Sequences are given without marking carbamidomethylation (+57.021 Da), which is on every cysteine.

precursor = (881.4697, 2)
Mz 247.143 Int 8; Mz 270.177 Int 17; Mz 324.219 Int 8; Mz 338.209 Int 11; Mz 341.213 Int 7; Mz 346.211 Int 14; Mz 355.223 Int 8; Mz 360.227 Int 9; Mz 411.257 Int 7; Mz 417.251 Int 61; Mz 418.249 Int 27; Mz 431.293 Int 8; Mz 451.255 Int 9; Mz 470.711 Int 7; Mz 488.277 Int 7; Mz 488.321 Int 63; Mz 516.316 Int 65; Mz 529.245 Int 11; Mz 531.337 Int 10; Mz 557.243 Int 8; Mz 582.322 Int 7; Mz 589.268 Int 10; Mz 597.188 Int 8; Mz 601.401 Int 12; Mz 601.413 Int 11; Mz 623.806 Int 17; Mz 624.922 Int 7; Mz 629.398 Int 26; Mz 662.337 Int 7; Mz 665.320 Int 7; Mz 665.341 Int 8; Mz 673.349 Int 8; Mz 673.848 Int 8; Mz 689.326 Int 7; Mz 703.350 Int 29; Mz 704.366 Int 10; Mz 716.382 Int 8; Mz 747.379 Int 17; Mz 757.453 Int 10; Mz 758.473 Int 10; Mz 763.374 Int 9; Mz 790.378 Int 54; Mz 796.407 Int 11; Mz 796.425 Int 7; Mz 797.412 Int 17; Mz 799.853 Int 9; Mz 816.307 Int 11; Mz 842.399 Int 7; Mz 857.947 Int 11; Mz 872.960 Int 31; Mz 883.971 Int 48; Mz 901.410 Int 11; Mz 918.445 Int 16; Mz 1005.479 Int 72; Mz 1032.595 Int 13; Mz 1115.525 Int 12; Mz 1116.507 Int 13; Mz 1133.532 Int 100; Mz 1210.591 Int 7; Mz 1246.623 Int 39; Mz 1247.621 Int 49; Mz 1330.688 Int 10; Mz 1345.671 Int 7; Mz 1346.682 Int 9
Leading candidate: GIVFVIQSQSNSFHAK
Confidence in the match: 0.99
Other candidates: none close
Formula: C80H124N22O23 | Theoretical neutral mass: 1760.9210 Da | Explained intensity: 66% | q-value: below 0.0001 | Source protein: Beta-1,3-glucosyltransferase (B3GLCT, Q6Y288) | Position in protein: 57-72 | Order not fixed by the main ion series: G1-I2, N11-K16
Annotation:
Mz 247.143 Int 8 (int. VF); Mz 270.177 Int 17 (b3); Mz 324.219 Int 8 (?); Mz 338.209 Int 11 (?); Mz 341.213 Int 7 (?); Mz 346.211 Int 14 (int. VFV); Mz 355.223 Int 8 (?); Mz 360.227 Int 9 (int. IVF); Mz 411.257 Int 7 (?); Mz 417.251 Int 61 (b4); Mz 418.249 Int 27 (?); Mz 431.293 Int 8 (?); Mz 451.255 Int 9 (?); Mz 470.711 Int 7 (?); Mz 488.277 Int 7 (?); Mz 488.321 Int 63 (a5); Mz 516.316 Int 65 (b5); Mz 529.245 Int 11 (?); Mz 531.337 Int 10 (?); Mz 557.243 Int 8 (?); Mz 582.322 Int 7 (?); Mz 589.268 Int 10 (?); Mz 597.188 Int 8 (?); Mz 601.401 Int 12 (a6); Mz 601.413 Int 11 (?); Mz 623.806 Int 17 (y11^2+); Mz 624.922 Int 7 (?); Mz 629.398 Int 26 (b6); Mz 662.337 Int 7 (?); Mz 665.320 Int 7 (?); Mz 665.341 Int 8 (?); Mz 673.349 Int 8 (y12^2+); Mz 673.848 Int 8 (y12^2+ isotope); Mz 689.326 Int 7 (?); Mz 703.350 Int 29 (y6); Mz 704.366 Int 10 (?); Mz 716.382 Int 8 (?); Mz 747.379 Int 17 (?); Mz 757.453 Int 10 (b7); Mz 758.473 Int 10 (?); Mz 763.374 Int 9 (?); Mz 790.378 Int 54 (y7); Mz 796.407 Int 11 (y14^2+); Mz 796.425 Int 7 (?); Mz 797.412 Int 17 (?); Mz 799.853 Int 9 (?); Mz 816.307 Int 11 (?); Mz 842.399 Int 7 (?); Mz 857.947 Int 11 (?); Mz 872.960 Int 31 (p-17^2+); Mz 883.971 Int 48 (?); Mz 901.410 Int 11 (y8-17); Mz 918.445 Int 16 (y8); Mz 1005.479 Int 72 (y9); Mz 1032.595 Int 13 (?); Mz 1115.525 Int 12 (y10-18); Mz 1116.507 Int 13 (y10-17); Mz 1133.532 Int 100 (y10); Mz 1210.591 Int 7 (?); Mz 1246.623 Int 39 (y11); Mz 1247.621 Int 49 (y11 isotope); Mz 1330.688 Int 10 (?); Mz 1345.671 Int 7 (y12); Mz 1346.682 Int 9 (y12 isotope)

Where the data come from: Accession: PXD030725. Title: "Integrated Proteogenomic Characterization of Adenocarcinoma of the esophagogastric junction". This one is from Homo sapiens. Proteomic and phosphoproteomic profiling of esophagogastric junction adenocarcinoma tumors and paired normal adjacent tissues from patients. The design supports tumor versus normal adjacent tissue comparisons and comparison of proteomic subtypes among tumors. Conditions of this sample: material: esophagogastric junction tissue. The peptides come from proteins digested with trypsin. The instrument in this experiment was autoflex.